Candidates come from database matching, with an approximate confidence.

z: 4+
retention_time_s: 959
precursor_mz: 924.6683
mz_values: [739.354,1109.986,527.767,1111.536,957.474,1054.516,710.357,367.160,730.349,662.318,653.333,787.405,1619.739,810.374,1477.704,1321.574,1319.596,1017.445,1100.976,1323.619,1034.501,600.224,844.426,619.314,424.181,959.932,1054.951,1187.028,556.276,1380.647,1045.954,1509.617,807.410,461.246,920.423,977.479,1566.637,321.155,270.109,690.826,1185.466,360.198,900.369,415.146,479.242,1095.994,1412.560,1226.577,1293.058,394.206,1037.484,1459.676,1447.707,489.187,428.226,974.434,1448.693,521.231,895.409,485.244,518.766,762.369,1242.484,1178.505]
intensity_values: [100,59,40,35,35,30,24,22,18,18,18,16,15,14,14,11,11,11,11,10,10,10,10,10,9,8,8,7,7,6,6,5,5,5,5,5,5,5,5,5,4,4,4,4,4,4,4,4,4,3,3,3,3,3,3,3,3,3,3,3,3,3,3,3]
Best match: VGDRGPAGPP(ox)GGP(ox)GDKGDP(ox)GEDGQPGPDGPP(ox)GPAGTTGQR, probability 70%
Peak labels: GPD internal at 270.11, y3 at 360.20, PGPD internal at 367.16, y8++ at 394.21, DP(ox)GE internal at 415.15, PGPDG internal at 424.18, b4 at 428.23, y4 at 461.25, y10++ at 479.24, b5 at 485.24, y11-H2O++ at 518.77, PGPDGP internal at 521.23, y11++ at 527.77, y12++ at 556.28, P(ox)GEDGQ internal at 600.22, y6 at 619.31, b7 at 653.33, y14++ at 662.32, y15++ at 690.83, b8 at 710.36, y16-H2O++ at 730.35, y16++ at 739.35, y8 at 787.41, b9 at 807.41, b18++ at 810.37, y9 at 844.43, b20++ at 895.41, y10 at 957.47, b21++ at 959.93, b11 at 977.48, b22++ at 1017.45, b12 at 1034.50, b23++ at 1045.95, b24-H2O++ at 1100.98, b24++ at 1109.99, b26-NH3++ at 1178.51, b26++ at 1187.03, y13 at 1226.58, b28++ at 1293.06, b15 at 1319.60, b29++ at 1321.57, y14 at 1323.62, y15 at 1380.65, y16 at 1477.70, b18 at 1619.74

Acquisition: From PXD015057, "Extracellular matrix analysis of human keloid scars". The sample was prepared from Homo sapiens. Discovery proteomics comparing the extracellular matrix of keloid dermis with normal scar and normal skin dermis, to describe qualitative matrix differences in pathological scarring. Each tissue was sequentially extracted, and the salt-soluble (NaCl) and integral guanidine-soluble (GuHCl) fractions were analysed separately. The sample: material: dermis (de-epithelialized skin); extract: 4 M guanidine hydrochloride (integral ECM fraction). Protein digestion was performed with trypsin. MS used: Q Exactive.